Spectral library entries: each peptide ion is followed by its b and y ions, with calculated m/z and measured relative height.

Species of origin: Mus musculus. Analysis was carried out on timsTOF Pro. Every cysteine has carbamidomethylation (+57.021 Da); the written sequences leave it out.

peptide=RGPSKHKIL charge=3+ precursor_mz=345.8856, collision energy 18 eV
396.24	60	b7(2+)
398.21	29	b4
510.34	24	y4
526.31	100	b5
638.43	69	y5
663.37	56	b6
791.46	39	b7

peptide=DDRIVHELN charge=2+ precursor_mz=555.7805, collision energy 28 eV
375.19	44	y3
387.16	63	b3
500.25	66	b4
512.25	59	y4
599.31	100	b5
724.40	49	y6
736.37	45	b6
865.42	21	b7

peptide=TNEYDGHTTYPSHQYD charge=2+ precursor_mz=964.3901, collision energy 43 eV
297.11	81	y2
425.17	27	y3
508.20	64	b4
562.23	31	y4
623.23	56	b5
649.26	26	y5
680.25	36	b6
746.31	100	y6
817.31	32	b7
909.37	7	y7
918.36	47	b8
1010.42	34	y8
1019.41	41	b9

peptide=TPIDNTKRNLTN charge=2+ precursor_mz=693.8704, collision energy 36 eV
427.22	36	b4
745.43	61	y6
846.48	64	y7
960.52	52	y8
1040.55	100	b9
1075.55	33	y9

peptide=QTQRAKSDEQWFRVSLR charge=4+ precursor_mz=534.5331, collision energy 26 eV
358.17	32	b3
400.72	26	b7(2+)
474.30	19	y4
482.28	29	y7(2+)
546.31	50	y8(2+)
585.31	18	b5
610.83	50	y9(2+)
668.34	29	y10(2+)
711.86	100	y11(2+)
713.41	16	b6
775.91	20	y12(2+)
800.44	16	b7
811.43	47	y13(2+)

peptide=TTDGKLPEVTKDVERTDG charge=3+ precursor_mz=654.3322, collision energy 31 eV
318.13	20	b3
510.75	100	y9(2+)
577.26	29	y5
616.33	52	b6
643.34	76	b12(2+)
673.33	92	y12(2+)
676.33	83	y6
729.88	53	y13(2+)
791.35	37	y7
822.43	59	y15(2+)
842.43	11	b8
930.47	78	y17(2+)
941.49	49	b9
1020.50	38	y9

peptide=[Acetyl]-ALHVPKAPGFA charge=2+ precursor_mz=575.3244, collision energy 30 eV
364.20	60	b3
391.20	47	y4
462.23	82	y5
463.27	78	b4
687.38	100	y7
759.45	57	b7
786.45	41	y8
923.51	62	y9

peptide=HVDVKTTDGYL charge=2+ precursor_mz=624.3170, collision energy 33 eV
295.17	53	y2
352.16	43	b3
352.19	100	y3
451.23	61	b4
568.26	44	y5
579.32	23	b5
669.31	46	y6
680.37	43	b6
781.42	30	b7
797.40	29	y7
896.45	37	b8
896.47	42	y8
953.47	52	b9
1011.50	47	y9

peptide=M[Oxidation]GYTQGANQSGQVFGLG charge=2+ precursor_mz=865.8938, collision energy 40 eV
368.13	15	b3
393.21	31	y4
469.18	63	b4
597.23	47	b5
620.34	19	y6
654.26	50	b6
725.29	47	b7
764.39	19	y8
839.34	100	b8
967.39	21	b9

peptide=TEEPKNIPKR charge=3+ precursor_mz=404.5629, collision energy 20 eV
360.14	33	b3
400.27	37	y3
426.77	100	y7(2+)
491.30	41	y8(2+)
513.35	34	y4
555.82	47	y9(2+)
585.29	50	b5
627.39	31	y5
699.33	22	b6
755.49	31	y6
852.54	31	y7

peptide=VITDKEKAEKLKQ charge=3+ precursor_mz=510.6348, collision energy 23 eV
388.26	54	y3
443.26	91	b8(2+)
516.35	52	y4
551.33	44	y9(2+)
608.85	86	y10(2+)
645.39	84	y5
659.37	99	y11(2+)
686.37	57	b6
692.41	58	b12(2+)
715.91	100	y12(2+)
716.43	99	y6
844.53	49	y7
885.50	33	b8
973.57	46	y8

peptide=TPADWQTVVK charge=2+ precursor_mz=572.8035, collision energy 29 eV
385.17	87	b4
446.30	65	y4
574.36	100	y5
760.44	30	y6
800.36	12	b7
875.46	76	y7
899.43	43	b8
946.50	64	y8
1043.55	11	y9

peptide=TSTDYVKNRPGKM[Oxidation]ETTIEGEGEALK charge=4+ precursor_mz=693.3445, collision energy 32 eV
517.30	23	y5
533.27	100	b9(2+)
646.34	89	y6
703.36	66	y7
812.39	67	b14(2+)
832.40	45	y8
913.44	51	b16(2+)
945.49	49	y9
969.98	57	b17(2+)